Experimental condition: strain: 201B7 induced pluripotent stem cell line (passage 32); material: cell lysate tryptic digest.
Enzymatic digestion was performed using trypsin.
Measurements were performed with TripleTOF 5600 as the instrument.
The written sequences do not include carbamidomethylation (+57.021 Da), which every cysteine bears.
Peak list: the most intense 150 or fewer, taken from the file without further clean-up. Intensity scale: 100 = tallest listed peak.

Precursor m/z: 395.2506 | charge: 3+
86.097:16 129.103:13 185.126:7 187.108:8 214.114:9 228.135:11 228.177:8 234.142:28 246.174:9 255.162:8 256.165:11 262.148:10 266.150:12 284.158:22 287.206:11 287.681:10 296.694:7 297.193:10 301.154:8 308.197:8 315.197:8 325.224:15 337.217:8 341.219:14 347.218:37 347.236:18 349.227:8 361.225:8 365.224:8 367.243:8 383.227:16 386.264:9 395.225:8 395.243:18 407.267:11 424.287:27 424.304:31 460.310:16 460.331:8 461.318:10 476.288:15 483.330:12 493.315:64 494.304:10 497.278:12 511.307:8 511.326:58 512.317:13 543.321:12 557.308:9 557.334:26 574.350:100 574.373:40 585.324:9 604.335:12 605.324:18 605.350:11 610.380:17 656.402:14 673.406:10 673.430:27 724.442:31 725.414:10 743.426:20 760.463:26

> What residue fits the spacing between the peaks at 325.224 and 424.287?
A gap of 99.063 fits valine (V), residue mass 99.068.

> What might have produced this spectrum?
KVPVSVNLLSK 99%

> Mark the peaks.
86.097 immonium L/I; 129.103 y1-H2O; 187.108 int. VS; 228.135 int. NL; 234.142 y2; 256.165 b5++; 287.681 y5++; 296.694 b6-H2O++; 308.197 b3-NH3; 325.224 b3; 337.217 y6++; 341.219 int. NLL; 383.227 int. VPVS; 407.267 b4-NH3; 424.287 b4; 460.310 y4; 461.318 y4 M+1; 483.330 a5; 493.315 b5-H2O; 494.304 b5-NH3; 511.326 b5; 557.334 y5-NH3; 574.350 y5; 610.380 b6; 656.402 y6-NH3; 673.430 y6; 724.442 b7; 743.426 y7-NH3; 760.463 y7